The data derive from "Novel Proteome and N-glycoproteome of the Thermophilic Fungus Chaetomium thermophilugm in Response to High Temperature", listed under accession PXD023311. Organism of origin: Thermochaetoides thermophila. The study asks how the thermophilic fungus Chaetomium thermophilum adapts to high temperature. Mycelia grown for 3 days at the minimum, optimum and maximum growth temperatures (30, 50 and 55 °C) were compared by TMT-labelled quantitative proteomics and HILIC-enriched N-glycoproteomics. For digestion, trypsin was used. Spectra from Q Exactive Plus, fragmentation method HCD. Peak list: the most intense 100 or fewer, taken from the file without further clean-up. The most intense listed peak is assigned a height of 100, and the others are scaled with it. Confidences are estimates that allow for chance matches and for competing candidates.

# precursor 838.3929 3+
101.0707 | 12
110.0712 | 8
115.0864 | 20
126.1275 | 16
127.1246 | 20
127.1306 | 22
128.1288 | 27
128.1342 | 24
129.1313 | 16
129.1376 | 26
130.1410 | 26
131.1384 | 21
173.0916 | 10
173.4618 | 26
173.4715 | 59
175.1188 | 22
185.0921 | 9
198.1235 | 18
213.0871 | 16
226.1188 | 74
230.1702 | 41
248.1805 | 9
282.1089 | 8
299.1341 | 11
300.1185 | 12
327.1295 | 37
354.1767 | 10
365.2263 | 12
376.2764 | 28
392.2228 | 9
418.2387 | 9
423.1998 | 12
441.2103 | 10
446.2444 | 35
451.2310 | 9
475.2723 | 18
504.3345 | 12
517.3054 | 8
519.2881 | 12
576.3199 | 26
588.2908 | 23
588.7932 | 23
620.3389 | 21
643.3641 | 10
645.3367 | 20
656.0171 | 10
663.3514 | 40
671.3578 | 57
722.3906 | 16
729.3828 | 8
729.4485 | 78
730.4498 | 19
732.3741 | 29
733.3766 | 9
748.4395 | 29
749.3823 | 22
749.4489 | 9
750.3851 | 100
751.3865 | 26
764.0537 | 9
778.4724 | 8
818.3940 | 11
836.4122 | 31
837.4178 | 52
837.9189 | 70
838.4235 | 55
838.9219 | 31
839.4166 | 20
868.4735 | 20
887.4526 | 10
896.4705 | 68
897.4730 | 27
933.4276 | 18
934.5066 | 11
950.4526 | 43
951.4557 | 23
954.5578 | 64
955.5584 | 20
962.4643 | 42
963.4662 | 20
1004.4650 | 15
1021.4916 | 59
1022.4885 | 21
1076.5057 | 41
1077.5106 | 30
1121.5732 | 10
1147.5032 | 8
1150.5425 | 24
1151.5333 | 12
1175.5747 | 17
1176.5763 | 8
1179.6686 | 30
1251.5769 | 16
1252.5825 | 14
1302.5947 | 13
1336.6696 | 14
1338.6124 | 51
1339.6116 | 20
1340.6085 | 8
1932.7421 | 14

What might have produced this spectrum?
(tmt)-SSATSSPDNVSTEANSETTTAAR
Reliability: secure, 99%
Other possibilities: none in contention

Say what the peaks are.
y(1) = 175.1188, y(4) = 418.2387, y(5) = 519.2881, y(6) = 620.3389, y(7) = 749.3823, y(8) = 836.4122, y(9) = 950.4526, y(10) = 1021.4916, y(11) = 1150.5425, y(12) = 1251.5769, y(13) = 1338.6124, b(3) = 475.2723, b(4) = 576.3199, b(5) = 663.3514, b(6) = 750.3851, b(8) = 962.4643, b(9) = 1076.5057, b(10) = 1175.5747, y(8)-H2O = 818.3940, y(9)-NH3 = 933.4276, y(10)-NH3 = 1004.4650, b(5)-H2O = 645.3367, b(6)-H2O = 732.3741, a(6) = 722.3906, SPD-H2O internal = 282.1089, SPD internal = 300.1185, PDN internal = 327.1295, cleaved tag = 230.1702, reporter ion = 126.1275, reporter ion = 127.1246, reporter ion = 127.1306, reporter ion = 128.1288, reporter ion = 128.1342, reporter ion = 129.1313, reporter ion = 129.1376, reporter ion = 130.1410, reporter ion = 131.1384, b(6)-H2O M+1 = 733.3766, b(6) M+1 = 751.3865, y(9) M+1 = 951.4557, b(8) M+1 = 963.4662, y(10) M+1 = 1022.4885, b(9) M+1 = 1077.5106, b(10) M+1 = 1176.5763, y(12) M+1 = 1252.5825, y(13) M+1 = 1339.6116, y(13) M+2 = 1340.6085

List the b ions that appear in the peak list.
b3, b4, b5, b6, b8, b9 and b10.

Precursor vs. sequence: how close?
The calculated m/z equals 838.3982; accordingly, the error equals -6.3 ppm.

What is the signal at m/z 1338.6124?
It is y(13) at m/z 1338.6124: the last 13 residues (STEANSETTTAAR), charge 1+.